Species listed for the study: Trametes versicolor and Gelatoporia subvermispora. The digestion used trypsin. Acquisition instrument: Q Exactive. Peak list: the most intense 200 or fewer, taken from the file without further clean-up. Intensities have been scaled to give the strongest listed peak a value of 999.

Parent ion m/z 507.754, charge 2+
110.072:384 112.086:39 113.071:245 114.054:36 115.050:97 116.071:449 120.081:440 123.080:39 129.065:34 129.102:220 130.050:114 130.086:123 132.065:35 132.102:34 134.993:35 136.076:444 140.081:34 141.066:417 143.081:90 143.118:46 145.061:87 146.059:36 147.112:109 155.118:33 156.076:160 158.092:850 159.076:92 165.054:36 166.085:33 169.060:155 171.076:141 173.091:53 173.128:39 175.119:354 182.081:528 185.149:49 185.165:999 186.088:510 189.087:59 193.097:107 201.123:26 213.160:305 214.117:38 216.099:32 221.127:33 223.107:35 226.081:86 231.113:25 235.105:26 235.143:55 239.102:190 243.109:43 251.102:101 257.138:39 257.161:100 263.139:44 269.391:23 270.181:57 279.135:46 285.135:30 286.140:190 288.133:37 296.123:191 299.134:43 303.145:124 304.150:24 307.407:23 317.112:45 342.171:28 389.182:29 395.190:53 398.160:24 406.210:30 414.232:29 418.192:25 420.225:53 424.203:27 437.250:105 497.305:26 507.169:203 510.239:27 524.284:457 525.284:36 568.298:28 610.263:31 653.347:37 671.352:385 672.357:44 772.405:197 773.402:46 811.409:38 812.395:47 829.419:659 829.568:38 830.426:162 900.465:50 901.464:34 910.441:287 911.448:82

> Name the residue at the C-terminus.
Arginine (R).

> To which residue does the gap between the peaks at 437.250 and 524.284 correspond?
gap=87.034; residue=serine (S); residue mass=87.032

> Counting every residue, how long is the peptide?
9 residues.

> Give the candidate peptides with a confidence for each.
NAGTFSYVR, almost certain

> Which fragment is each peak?
Imm-R-NH3 112.086
Imm-F 120.081
int. AG 129.065
Imm-Y 136.076
int. GT-H2O 141.066
a2 158.092
int. GT 159.076
b2-NH3 169.060
y1 175.119
b2 186.088
int. SY-CO 223.107
b3-NH3 226.081
int. YV-CO 235.143
b3 243.109
int. SY 251.102
y2-NH3 257.161
int. YV 263.139
y7-H2O(2+) 406.210
y3-NH3 420.225
y3 437.250
y4 524.284
y4 isotope 525.284
y5-H2O 653.347
y5 671.352
y5 isotope 672.357
y6 772.405
y6 isotope 773.402
y7-H2O 811.409
y7-NH3 812.395
y7 829.419
y7 isotope 830.426
y8 900.465
y8 isotope 901.464

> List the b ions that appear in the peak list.
b2 and b3.

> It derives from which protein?
Carboxypeptidase (CERSUDRAFT_86172, M2R8G4, Ceriporiopsis subvermispora), residues 445 to 453.

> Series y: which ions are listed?
y1, y3, y4, y5, y6, y7 and y8.